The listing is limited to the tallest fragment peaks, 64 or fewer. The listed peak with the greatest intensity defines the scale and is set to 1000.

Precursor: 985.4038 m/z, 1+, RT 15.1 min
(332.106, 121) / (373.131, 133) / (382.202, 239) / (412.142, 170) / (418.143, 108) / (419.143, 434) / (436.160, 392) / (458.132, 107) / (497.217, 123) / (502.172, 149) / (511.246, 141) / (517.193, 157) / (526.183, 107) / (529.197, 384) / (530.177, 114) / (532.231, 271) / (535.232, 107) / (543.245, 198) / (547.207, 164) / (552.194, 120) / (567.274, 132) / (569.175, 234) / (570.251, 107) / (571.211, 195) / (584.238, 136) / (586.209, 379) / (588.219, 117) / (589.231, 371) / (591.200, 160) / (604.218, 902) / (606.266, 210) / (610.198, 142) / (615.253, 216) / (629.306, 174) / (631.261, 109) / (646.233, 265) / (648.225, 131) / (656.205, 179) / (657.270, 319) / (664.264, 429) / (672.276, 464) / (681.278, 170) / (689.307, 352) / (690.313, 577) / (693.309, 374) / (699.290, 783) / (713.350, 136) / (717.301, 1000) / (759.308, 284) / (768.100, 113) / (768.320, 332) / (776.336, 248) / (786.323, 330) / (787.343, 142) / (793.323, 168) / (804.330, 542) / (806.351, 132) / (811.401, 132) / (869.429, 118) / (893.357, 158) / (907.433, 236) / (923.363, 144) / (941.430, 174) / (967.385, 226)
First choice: SSDEQGLSY (prob. 99%)
Modifications: none; Molecular formula: C40H60N10O19; Bonds covered: 5 of 8; Precursor neutral mass: 984.397 Da; Order not shown by the fragments: S1-E4
Ions assigned: [(717.301, "b7"), (604.218, "b6"), (699.290, "b7-H2O"), (804.330, "b8"), (419.143, "b4"), (529.197, "b5-H2O"), (586.209, "b6-H2O"), (689.307, "a7"), (786.323, "b8-H2O"), (776.336, "a8"), (382.202, "y3"), (967.385, "parent-H2O"), (793.323, "y7-H2O"), (547.207, "b5"), (373.131, "int(DEQ)"), (567.274, "y5"), (332.106, "int(SDE)"), (530.177, "b5-NH3")]

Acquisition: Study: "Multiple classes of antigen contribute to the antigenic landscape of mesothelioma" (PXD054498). Species of origin: Homo sapiens. Recorded for this sample: material: pleural effusion cells; clinical group: epithelioid malignant pleural mesothelioma; extract: HLA class I peptides (W6/32 immunoprecipitation). Protease: none. Instrument = Bruker Daltonics timsTOF series.